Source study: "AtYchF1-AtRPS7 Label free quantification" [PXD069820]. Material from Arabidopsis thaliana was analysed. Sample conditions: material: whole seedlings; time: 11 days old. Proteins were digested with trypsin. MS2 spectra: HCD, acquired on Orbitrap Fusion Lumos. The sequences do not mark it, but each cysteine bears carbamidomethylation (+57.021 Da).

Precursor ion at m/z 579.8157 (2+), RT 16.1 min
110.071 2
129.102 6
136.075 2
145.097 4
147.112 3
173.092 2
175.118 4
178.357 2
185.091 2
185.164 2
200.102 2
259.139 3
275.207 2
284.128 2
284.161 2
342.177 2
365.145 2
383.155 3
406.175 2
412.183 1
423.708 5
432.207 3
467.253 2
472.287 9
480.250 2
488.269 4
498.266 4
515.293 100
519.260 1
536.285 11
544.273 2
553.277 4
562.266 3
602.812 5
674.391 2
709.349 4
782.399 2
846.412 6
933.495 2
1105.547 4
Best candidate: LGNEASIK(carb)QR - 0.20; alternatively (carb)-LGNEASIKQR - 0.10
The peaks do not settle the modification site.
Measured neutral mass: 1157.617 Da
Peak labels under the best match: y1 = 175.12 | y5 = 674.39